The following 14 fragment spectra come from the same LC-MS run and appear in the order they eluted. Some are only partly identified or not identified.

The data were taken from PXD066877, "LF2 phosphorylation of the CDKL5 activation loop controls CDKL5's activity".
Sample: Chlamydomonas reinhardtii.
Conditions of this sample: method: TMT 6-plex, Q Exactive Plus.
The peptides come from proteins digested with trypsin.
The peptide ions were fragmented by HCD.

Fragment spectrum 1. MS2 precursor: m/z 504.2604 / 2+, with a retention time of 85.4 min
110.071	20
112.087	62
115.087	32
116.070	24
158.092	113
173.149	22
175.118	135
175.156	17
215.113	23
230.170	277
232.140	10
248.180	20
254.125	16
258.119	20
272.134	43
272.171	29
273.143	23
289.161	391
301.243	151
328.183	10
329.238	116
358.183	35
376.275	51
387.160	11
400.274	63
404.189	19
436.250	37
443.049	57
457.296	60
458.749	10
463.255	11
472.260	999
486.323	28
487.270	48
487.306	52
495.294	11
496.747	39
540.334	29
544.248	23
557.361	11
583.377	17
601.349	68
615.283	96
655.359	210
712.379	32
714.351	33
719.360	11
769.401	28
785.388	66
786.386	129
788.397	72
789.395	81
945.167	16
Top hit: [+229.1629]-VAGM[+15.9949]DGGR, probability 95%
Explained peaks: {"472.260": "p-CH4SO++", "289.161": "y3", "230.170": "whole tag", "655.359": "b5-CH4SO", "301.243": "a1", "175.118": "y1", "329.238": "b1", "158.092": "y1-NH3", "615.283": "y7-CH4SO", "400.274": "b2", "112.087": "immonium R-NH3", "457.296": "b3", "272.134": "y3-NH3", "712.379": "b6-CH4SO", "540.334": "b4-CH4SO", "769.401": "b7-CH4SO", "544.248": "y6-CH4SO", "215.113": "y2-NH3", "404.189": "y4", "387.160": "y4-NH3", "719.360": "b5", "232.140": "y2"}

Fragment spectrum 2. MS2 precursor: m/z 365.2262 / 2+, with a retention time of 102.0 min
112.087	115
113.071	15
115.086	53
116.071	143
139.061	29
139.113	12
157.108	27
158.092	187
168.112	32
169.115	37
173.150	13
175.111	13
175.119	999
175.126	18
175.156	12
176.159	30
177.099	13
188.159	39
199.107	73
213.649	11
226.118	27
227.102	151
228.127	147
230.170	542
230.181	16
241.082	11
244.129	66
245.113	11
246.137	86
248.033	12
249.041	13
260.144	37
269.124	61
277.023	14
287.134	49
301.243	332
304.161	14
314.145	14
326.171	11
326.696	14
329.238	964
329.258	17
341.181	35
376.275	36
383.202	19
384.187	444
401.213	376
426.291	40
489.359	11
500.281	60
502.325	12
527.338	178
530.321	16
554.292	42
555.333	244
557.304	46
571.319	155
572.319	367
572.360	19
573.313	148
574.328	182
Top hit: unidentified

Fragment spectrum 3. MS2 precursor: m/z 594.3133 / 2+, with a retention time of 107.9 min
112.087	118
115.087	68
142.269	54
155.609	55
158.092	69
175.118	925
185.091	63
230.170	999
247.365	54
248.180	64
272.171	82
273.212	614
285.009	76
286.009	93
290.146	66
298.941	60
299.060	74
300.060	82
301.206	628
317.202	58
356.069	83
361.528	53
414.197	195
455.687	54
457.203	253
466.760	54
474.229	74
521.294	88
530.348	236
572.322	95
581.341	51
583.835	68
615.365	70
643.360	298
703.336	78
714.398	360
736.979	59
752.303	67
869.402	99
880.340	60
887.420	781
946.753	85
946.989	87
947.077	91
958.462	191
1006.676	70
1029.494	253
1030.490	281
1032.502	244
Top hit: [+229.1629]-APSSAAPSDR, probability 90%
Explained peaks: {"230.170": "whole tag", "175.118": "y1", "887.420": "y9", "301.206": "b1", "273.212": "a1", "714.398": "b6", "643.360": "b5", "457.203": "y4-NH3", "414.197": "internal-PSSAA", "112.087": "immonium R-NH3", "869.402": "y9-H2O", "572.322": "b4", "703.336": "y7", "474.229": "y4", "615.365": "a5", "158.092": "y1-NH3", "290.146": "y2", "185.091": "internal-PS"}

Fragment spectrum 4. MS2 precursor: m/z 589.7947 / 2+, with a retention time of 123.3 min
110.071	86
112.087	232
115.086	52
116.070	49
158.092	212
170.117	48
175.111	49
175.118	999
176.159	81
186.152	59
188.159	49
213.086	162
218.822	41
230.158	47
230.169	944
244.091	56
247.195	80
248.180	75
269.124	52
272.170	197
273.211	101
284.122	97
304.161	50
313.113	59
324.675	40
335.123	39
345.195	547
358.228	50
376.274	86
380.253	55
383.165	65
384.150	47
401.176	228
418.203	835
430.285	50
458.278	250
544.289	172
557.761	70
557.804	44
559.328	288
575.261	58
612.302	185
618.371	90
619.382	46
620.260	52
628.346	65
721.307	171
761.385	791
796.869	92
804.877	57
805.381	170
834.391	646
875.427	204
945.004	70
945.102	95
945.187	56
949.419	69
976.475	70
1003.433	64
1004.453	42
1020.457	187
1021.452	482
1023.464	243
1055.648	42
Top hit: [+229.1629]-DLTSDNER, probability 85%
Explained peaks: {"175.118": "y1", "230.169": "whole tag", "418.203": "y3", "761.385": "b5", "834.391": "y7", "345.195": "b1", "559.328": "b3", "458.278": "b2", "112.087": "immonium R-NH3", "401.176": "y3-NH3", "158.092": "y1-NH3", "875.427": "b6", "721.307": "y6", "628.346": "b4-H2O", "244.091": "internal-NE", "620.260": "y5", "430.285": "a2", "304.161": "y2"}

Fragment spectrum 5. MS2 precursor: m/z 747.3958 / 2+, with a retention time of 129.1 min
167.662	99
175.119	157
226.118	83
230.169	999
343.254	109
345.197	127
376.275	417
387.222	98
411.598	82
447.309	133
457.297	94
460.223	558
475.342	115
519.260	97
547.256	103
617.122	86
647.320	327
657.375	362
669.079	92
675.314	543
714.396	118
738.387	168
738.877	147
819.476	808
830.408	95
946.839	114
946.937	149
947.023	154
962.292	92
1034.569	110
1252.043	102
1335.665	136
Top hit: [+229.1629]-DDSQPSTSAK[+229.1629], probability 90%
Explained peaks: {"230.169": "whole tag", "819.476": "y6", "460.223": "b2", "675.314": "b4", "376.275": "y1", "647.320": "a4", "738.387": "p-H2O++", "738.877": "p-NH3++", "447.309": "y2", "345.197": "b1", "1034.569": "y8", "547.256": "b3", "519.260": "a3", "226.118": "internal-QP"}

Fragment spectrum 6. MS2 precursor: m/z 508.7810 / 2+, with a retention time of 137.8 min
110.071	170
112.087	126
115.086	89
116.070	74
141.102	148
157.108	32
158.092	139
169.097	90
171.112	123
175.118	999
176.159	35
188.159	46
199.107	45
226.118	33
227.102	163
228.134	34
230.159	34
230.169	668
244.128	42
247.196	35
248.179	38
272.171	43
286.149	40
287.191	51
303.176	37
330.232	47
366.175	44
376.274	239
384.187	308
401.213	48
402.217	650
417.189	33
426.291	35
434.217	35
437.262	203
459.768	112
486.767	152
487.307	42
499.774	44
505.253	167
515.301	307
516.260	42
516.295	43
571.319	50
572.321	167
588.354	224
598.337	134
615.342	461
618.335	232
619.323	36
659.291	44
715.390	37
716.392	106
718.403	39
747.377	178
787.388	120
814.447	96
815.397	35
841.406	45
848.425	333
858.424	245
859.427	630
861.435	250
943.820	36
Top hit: [+229.1629]-GDLTPER, probability 65%
Explained peaks: {"175.118": "y1", "230.169": "whole tag", "402.217": "b2", "615.342": "y5", "384.187": "y3-NH3", "515.301": "b3", "158.092": "y1-NH3", "598.337": "b4-H2O", "112.087": "immonium R-NH3", "287.191": "b1", "401.213": "y3", "499.774": "p-H2O++", "487.307": "a3", "286.149": "y2-H2O", "157.108": "y1-H2O"}

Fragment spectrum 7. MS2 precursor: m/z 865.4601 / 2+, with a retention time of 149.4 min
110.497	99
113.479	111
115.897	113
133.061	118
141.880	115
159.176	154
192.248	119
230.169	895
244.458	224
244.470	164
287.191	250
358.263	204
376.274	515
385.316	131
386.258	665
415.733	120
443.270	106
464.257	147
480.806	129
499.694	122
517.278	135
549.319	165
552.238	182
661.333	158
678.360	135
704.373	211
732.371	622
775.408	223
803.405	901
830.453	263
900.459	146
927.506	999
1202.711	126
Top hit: [+229.1629]-GTESGAAPPGGGADK[+229.1629], probability 95%
Explained peaks: {"927.506": "y8", "803.405": "b7", "230.169": "whole tag", "732.371": "b6", "376.274": "y1", "830.453": "y7", "287.191": "b1", "775.408": "a7", "704.373": "a6", "358.263": "y1-H2O", "661.333": "b5", "464.257": "y8++", "900.459": "b8", "517.278": "b3", "415.733": "y7++"}

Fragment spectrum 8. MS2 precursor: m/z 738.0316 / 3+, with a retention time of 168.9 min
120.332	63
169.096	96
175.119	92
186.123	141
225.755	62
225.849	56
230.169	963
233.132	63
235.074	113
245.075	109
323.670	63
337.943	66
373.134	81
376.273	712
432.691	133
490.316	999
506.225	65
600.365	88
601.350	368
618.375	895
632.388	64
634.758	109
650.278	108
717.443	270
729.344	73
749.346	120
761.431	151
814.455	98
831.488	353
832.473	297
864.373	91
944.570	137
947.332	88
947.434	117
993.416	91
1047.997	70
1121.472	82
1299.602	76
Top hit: no peptide assigned

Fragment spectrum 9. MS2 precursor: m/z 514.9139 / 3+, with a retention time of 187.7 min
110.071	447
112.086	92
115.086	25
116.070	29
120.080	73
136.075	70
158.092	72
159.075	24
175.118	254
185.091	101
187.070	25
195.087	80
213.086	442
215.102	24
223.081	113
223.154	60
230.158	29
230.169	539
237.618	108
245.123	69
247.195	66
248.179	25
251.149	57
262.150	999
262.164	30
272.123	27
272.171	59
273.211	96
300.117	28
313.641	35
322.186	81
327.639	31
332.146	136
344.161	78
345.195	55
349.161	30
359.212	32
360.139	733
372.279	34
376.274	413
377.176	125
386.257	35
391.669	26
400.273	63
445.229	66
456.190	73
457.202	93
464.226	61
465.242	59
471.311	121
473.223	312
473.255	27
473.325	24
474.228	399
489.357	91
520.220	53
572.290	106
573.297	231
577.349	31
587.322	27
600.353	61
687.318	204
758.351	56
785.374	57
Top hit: no peptide assigned

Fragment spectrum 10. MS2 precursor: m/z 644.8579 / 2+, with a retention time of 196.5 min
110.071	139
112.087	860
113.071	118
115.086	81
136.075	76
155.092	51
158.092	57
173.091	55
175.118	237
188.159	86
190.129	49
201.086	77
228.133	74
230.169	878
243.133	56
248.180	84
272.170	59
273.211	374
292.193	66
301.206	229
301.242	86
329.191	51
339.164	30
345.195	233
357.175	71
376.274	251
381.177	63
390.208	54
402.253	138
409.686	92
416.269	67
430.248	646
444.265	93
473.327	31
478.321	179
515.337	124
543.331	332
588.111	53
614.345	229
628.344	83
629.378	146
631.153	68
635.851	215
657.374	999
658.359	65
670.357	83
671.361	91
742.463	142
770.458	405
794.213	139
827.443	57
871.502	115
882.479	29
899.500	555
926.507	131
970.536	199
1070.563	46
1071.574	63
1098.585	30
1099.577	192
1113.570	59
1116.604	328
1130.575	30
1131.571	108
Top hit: no reliable match

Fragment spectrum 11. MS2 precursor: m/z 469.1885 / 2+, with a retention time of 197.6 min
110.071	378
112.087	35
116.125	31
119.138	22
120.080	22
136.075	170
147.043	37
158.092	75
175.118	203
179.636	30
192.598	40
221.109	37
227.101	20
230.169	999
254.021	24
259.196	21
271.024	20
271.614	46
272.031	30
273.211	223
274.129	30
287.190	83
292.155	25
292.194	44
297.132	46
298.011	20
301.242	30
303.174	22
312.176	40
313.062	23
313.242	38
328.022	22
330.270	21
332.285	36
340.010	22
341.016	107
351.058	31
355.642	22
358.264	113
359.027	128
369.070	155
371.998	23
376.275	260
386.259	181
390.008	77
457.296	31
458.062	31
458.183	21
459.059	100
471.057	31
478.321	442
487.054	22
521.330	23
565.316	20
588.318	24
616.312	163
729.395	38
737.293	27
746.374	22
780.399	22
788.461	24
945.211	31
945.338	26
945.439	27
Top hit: unknown

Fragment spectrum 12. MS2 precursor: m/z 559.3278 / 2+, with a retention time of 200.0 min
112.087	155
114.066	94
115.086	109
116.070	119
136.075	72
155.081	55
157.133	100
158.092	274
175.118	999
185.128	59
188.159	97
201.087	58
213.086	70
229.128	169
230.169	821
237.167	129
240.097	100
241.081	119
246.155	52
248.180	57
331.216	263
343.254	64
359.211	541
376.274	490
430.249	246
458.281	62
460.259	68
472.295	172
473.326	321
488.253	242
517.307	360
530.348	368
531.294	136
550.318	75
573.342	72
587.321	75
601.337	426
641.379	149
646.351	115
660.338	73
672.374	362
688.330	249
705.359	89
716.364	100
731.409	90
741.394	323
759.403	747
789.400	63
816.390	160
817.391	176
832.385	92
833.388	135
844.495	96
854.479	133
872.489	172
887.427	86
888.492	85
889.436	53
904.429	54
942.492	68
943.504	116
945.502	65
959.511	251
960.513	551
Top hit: [+229.1629]-ELEASLAR, probability 85%
Explained peaks: {"175.118": "y1", "230.169": "whole tag", "759.403": "b5", "359.211": "b1", "601.337": "b3", "672.374": "b4", "517.307": "y5", "741.394": "b5-H2O", "158.092": "y1-NH3", "331.216": "a1", "472.295": "b2", "872.489": "b6", "229.128": "y2-NH3", "112.087": "immonium R-NH3", "854.479": "b6-H2O", "646.351": "y6", "157.133": "internal-LA-CO", "844.495": "a6", "731.409": "a5", "550.318": "p-H2O++", "573.342": "a3", "185.128": "internal-LA", "201.087": "internal-EA", "246.155": "y2"}

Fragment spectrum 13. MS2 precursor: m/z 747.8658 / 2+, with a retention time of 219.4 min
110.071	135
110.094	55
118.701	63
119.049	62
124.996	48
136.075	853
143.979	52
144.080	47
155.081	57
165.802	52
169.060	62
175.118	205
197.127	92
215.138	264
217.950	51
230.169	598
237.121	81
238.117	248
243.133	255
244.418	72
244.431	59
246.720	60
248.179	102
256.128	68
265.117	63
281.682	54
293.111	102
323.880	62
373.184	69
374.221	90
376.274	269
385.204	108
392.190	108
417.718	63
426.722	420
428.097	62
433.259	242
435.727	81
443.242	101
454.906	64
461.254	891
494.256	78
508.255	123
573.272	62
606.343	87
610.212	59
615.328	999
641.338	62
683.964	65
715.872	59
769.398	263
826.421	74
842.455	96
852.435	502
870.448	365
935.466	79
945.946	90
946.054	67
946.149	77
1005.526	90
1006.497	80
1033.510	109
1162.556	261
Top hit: unknown

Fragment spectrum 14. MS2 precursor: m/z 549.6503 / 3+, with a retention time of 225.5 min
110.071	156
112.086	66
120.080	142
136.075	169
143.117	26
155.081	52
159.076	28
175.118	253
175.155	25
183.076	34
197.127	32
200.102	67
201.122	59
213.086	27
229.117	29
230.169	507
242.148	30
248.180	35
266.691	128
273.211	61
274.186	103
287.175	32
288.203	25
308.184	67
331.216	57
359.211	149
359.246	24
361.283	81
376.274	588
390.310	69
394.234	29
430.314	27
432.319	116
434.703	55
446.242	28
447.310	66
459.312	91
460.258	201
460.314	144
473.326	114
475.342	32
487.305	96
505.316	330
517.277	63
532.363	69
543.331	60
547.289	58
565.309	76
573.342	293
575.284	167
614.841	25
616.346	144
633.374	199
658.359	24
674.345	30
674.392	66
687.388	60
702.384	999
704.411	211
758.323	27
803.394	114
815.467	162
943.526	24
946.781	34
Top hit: [+229.1629]-ETLELQAQEK[+229.1629], probability 99%
Explained peaks: {"702.384": "b4", "376.274": "y1", "230.169": "whole tag", "505.316": "y2", "573.342": "b3", "704.411": "y4", "460.258": "b2", "633.374": "y3", "815.467": "b5", "359.211": "b1", "616.346": "y3-NH3", "487.305": "y2-H2O", "308.184": "y3-H2O++", "200.102": "internal-QA", "674.392": "a4", "687.388": "y4-NH3", "331.216": "a1", "242.148": "internal-LQ", "943.526": "b6", "359.246": "y1-NH3"}